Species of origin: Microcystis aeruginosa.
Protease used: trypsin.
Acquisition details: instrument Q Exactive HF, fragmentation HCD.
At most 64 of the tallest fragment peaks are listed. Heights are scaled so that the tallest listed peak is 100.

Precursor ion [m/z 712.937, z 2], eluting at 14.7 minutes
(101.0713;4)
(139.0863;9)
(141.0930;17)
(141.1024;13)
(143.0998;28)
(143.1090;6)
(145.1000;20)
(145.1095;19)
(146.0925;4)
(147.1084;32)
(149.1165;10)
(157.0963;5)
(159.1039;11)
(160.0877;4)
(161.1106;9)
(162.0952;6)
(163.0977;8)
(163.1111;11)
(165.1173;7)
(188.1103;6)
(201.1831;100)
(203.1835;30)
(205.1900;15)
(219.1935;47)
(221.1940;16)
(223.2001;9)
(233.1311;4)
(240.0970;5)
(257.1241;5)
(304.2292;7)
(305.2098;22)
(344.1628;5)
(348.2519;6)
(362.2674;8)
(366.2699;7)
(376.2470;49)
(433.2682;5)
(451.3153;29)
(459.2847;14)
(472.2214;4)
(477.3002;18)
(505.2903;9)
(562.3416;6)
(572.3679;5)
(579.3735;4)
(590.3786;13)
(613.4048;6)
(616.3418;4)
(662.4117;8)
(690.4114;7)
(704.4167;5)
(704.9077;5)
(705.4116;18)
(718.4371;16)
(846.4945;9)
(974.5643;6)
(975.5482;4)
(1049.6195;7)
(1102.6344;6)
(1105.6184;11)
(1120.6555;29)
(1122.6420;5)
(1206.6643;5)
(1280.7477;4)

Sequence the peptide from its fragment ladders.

The precursor m/z of 712.937 at charge 2+ translates to a neutral mass of 1423.859 Da.

y ladder, read from the C-terminal end, beginning with water plus a proton (19.018):
y1 451.3153: +432.2975 = K(+304.21)
y2 579.3735: +128.0582 = Q
y? 1049.6195: +470.2460 = a gap of unknown composition
From the final y ion to the whole peptide (MH+): 375.25 = A with the terminal +304.21

b series, read from the N-terminus, starting from a proton (1.007):
b1 376.2470: +375.2397 = A with the terminal +304.21
b2 477.3002: +101.0532 = T
b3 590.3786: +113.0784 = L/I
b4 718.4371: +128.0585 = Q
b5 846.4945: +128.0574 = Q
Last b ion to whole peptide (MH+, less water): 560.36 = tentatively K(+304.21) + Q, order unknown

Calculated mass 1423.861 Da; matched peptide (itraq8)-ATLQQQK(itraq8). Note that the steps do not separate L from I.

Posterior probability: 99%
Peak labels: [(376.2470, "b1+"), (451.3153, "y1+"), (305.2098, "whole tag"), (477.3002, "b2+"), (718.4371, "b4+"), (459.2847, "b2-H2O+"), (590.3786, "b3+"), (846.4945, "b5+"), (690.4114, "y3-NH3+"), (1049.6195, "y6+"), (562.3416, "y2-NH3+"), (348.2519, "a1+"), (572.3679, "b3-H2O+"), (704.4167, "prec-NH3++"), (579.3735, "y2+"), (101.0713, "Imm-Q")]